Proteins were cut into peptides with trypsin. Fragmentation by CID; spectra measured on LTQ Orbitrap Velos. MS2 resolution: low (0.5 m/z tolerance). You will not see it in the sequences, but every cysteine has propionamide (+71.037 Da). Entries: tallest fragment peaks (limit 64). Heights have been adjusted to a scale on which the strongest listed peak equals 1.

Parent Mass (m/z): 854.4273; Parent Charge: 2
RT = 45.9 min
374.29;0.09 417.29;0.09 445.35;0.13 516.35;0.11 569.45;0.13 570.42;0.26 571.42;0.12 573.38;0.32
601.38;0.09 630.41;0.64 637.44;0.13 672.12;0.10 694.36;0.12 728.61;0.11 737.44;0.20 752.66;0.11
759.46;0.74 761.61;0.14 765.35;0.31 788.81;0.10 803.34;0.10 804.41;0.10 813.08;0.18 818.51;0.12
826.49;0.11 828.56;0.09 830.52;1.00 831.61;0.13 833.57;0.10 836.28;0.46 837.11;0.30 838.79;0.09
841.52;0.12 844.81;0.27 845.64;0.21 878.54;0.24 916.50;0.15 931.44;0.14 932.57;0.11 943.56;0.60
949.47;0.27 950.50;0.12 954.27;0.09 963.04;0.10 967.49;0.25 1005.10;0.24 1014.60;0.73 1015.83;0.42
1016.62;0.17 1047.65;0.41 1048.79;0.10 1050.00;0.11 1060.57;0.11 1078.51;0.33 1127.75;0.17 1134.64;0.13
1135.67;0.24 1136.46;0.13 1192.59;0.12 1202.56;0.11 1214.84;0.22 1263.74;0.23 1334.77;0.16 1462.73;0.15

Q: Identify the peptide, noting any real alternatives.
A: YAMQSLALAEGGAAQAR (confidence 99%)

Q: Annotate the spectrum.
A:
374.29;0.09[y3] 417.29;0.09[none] 445.35;0.13[y4] 516.35;0.11[y5] 569.45;0.13[none] 570.42;0.26[none] 571.42;0.12[none] 573.38;0.32[y6]
601.38;0.09[none] 630.41;0.64[y7] 637.44;0.13[none] 672.12;0.10[y14 2+] 694.36;0.12[b6] 728.61;0.11[none] 737.44;0.20[a7 or y15 2+] 752.66;0.11[none]
759.46;0.74[y8] 761.61;0.14[none] 765.35;0.31[b7] 788.81;0.10[none] 803.34;0.10[none] 804.41;0.10[none] 813.08;0.18[none] 818.51;0.12[none]
826.49;0.11[none] 828.56;0.09[none] 830.52;1.00[y9] 831.61;0.13[y9 13C] 833.57;0.10[none] 836.28;0.46[none] 837.11;0.30[none] 838.79;0.09[none]
841.52;0.12[none] 844.81;0.27[none] 845.64;0.21[none] 878.54;0.24[b8] 916.50;0.15[none] 931.44;0.14[none] 932.57;0.11[none] 943.56;0.60[y10]
949.47;0.27[b9] 950.50;0.12[b9 13C] 954.27;0.09[none] 963.04;0.10[none] 967.49;0.25[none] 1005.10;0.24[none] 1014.60;0.73[y11] 1015.83;0.42[none]
1016.62;0.17[none] 1047.65;0.41[none] 1048.79;0.10[none] 1050.00;0.11[none] 1060.57;0.11[b10-H2O] 1078.51;0.33[b10] 1127.75;0.17[y12] 1134.64;0.13[none]
1135.67;0.24[b11] 1136.46;0.13[none] 1192.59;0.12[b12] 1202.56;0.11[none] 1214.84;0.22[y13] 1263.74;0.23[b13] 1334.77;0.16[b14] 1462.73;0.15[b15]

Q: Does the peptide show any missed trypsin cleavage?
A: It has none.

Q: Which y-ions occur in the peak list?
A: y3, y4, y5, y6, y7, y8, y9, y10, y11, y12, y13 and y14.

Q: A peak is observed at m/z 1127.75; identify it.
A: Peak m/z 1127.75 -> y12: the last 12 residues (LALAEGGAAQAR), charge 1+.